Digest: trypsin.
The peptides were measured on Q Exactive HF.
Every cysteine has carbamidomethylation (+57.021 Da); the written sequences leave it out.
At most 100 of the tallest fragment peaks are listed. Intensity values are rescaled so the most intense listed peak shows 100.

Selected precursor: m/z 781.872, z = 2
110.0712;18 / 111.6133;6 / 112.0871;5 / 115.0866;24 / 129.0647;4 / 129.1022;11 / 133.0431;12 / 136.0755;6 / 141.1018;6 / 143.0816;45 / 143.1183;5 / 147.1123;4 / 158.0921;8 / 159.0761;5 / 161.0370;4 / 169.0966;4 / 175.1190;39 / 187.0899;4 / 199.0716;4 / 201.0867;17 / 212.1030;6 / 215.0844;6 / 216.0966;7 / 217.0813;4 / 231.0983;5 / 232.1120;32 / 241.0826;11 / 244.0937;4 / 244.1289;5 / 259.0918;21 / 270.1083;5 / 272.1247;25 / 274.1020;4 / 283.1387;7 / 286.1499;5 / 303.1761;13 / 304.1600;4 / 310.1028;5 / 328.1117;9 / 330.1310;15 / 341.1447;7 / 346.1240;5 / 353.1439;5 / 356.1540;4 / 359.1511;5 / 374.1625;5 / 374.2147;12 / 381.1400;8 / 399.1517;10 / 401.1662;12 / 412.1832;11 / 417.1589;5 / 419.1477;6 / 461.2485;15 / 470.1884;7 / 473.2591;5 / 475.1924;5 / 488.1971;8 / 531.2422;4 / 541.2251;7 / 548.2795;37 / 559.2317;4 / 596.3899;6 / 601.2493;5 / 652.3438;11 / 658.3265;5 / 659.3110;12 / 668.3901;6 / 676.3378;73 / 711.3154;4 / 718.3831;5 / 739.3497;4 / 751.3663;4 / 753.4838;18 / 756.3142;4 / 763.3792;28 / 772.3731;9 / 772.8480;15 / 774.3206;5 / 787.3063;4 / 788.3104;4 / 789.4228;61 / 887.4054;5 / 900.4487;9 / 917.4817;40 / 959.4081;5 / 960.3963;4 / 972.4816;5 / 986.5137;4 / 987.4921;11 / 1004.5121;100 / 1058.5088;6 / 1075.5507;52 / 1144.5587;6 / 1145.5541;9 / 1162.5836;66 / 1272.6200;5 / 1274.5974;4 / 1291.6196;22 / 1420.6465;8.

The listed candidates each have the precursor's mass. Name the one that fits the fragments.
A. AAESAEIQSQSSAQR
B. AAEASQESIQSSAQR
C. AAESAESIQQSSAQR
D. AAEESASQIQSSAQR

Option D, AAEESASQIQSSAQR.

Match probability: 99%
Matched peaks: y1 175.1190; y2 303.1761; y3 374.2147; y4 461.2485; y5 548.2795; y6 676.3378; y7 789.4228; y8 917.4817; y9 1004.5121; y10 1075.5507; y11 1162.5836; y12 1291.6196; b2 143.0816; b3 272.1247; b4 401.1662; b5 488.1971; b6 559.2317; b8 774.3206; b9 887.4054; y1-NH3 158.0921; y2-NH3 286.1499; y6-H2O 658.3265; y6-NH3 659.3110; y8-NH3 900.4487; y9-NH3 987.4921; y11-H2O 1144.5587; y11-NH3 1145.5541; y12-NH3 1274.5974; b5-H2O 470.1884; b6-H2O 541.2251; b8-H2O 756.3142; a2 115.0866; a3 244.1289; a6 531.2422; internal SA 159.0761; internal ES-H2O 199.0716; internal AE 201.0867; internal SQ 216.0966; internal ES 217.0813; internal EE-CO 231.0983; internal EE-H2O 241.0826; internal EE 259.0918; internal EES-H2O 328.1117; internal AEE 330.1310; internal EES 346.1240; internal AEES 417.1589; Imm-R-NH3 112.0871